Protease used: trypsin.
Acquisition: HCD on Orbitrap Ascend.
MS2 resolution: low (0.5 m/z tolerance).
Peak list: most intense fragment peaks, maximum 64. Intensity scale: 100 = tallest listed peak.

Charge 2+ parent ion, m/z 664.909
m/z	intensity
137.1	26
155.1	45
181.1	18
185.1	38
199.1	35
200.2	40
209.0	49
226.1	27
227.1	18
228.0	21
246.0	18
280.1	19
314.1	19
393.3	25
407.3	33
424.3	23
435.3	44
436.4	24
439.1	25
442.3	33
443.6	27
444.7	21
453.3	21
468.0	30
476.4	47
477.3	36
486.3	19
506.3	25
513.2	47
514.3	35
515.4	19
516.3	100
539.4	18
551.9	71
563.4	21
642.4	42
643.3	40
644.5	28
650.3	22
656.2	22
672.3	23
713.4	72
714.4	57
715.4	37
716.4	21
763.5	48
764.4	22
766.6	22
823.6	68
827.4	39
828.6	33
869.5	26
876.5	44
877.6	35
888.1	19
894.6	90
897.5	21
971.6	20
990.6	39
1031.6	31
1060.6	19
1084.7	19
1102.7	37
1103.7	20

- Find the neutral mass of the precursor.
  M = (m/z − 1.00728) × 2 = 1327.803 Da.

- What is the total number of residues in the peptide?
  A total of 13 residues.

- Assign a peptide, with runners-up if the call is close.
    LIAHAGSLLNLAK(+8) | very strong

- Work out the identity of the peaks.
  137.1: y1-H2O
155.1: y1
199.1: a2
226.1: y2
227.1: b2
407.3: a4
435.3: b4
453.3: y4
506.3: b5
516.3: y10^2
551.9: y11^2
563.4: b6
650.3: b7
656.2: prec-H2O^2
763.5: b8
764.4: b8 13C
766.6: y7
823.6: y8
876.5: b9
894.6: y9
990.6: b10
1031.6: y10
1084.7: y11-H2O
1102.7: y11
1103.7: b11

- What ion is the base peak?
  The peak at m/z 516.3 is assigned to y10^2, which represents the last 10 residues (HAGSLLNLAK), charge 2+.

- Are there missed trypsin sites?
  Zero missed sites.